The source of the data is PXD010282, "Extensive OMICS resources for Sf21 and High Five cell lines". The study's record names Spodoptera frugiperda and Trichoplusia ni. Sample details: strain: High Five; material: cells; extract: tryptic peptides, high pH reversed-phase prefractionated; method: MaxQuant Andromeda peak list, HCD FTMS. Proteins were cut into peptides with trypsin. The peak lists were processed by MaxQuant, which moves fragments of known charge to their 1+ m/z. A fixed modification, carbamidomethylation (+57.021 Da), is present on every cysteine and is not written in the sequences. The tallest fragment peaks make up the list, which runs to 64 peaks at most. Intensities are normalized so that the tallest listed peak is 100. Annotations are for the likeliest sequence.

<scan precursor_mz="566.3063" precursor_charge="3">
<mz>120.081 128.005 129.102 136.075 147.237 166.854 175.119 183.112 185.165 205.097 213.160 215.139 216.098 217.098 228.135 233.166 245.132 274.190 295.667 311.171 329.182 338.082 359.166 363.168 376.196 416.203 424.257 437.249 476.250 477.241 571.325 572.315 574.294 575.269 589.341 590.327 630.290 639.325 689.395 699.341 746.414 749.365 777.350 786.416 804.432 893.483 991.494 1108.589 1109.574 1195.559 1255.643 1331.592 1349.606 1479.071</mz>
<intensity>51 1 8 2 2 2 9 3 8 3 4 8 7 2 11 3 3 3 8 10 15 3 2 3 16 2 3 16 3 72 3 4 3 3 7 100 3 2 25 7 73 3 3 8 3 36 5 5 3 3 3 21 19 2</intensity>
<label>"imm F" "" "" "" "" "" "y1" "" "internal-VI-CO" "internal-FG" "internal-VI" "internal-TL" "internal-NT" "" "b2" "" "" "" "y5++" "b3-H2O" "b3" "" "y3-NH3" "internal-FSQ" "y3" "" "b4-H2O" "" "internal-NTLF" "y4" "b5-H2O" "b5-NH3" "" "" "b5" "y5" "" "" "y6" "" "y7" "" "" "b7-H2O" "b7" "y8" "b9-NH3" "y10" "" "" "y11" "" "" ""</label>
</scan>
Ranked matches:
- LNTLFSQFGVITNSR 0.99
Calculated monoisotopic mass: 1695.8944 Da
Mass error: +1.6 ppm
From protein: ELAV-like protein 1 (LOC113503984, A0A7E5WME7)
Protein positions: 121-135
Precursor neutral mass: 1695.897 Da
Residues whose order the peaks leave open: L1-N2, S6-Q7, N13-S14